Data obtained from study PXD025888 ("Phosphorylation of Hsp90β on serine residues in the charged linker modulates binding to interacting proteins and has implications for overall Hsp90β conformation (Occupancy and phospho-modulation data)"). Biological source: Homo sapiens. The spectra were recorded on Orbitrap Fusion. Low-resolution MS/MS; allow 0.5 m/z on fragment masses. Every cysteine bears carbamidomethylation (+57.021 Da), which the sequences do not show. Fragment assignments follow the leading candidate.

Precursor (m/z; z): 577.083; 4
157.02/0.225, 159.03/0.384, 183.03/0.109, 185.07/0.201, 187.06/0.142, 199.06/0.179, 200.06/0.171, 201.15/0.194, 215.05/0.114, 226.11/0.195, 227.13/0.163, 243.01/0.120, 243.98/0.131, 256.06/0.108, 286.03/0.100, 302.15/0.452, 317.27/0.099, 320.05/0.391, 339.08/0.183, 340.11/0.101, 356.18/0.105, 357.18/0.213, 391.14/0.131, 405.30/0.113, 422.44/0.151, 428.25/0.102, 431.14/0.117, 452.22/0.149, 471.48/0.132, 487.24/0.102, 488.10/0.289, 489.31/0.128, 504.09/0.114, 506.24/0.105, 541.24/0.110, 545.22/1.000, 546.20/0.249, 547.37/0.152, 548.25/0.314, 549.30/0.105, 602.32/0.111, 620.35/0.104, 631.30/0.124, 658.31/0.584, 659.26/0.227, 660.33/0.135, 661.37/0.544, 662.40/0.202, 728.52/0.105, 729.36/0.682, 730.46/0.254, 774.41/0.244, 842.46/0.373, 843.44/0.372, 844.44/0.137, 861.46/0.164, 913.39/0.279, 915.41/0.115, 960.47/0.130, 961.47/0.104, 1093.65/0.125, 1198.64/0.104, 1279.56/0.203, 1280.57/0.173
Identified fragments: y2 +FK(+8) = 302.15, y3 +E = 431.14, y4 +G = 488.10, y5 +G = 545.22, y6 +I = 658.31, y7 +A = 729.36, y8 +L = 842.46, y9 +A = 913.39, y12 +GDI = 1198.64, b2 +SV = 187.06, b5 +K(+8)PQ = 548.25, b6 +I = 661.37, b7 +L = 774.41, b8 +S = 861.46, b9 +V = 960.47, b12 +FGD = 1279.56, b12-H2O++ = 631.30, a2 = 159.03, y5 isotope = 546.20, b5 isotope = 549.30, y6 isotope = 659.26, b6 isotope = 662.40, y7 isotope = 730.46, b12 isotope = 1280.57
Peptide candidates:
1. SVK(+8)PQILSVFGDIALAIGGEFK(+8)	99%
Modifications: a heavy SILAC label on K3 and a heavy SILAC label on K22
Molecular formula: C95[13C]12H173N21[15N]4O30
Monoisotopic mass: 2304.3064 Da
Protein's organism: Homo sapiens
Measured neutral mass: 2304.303 Da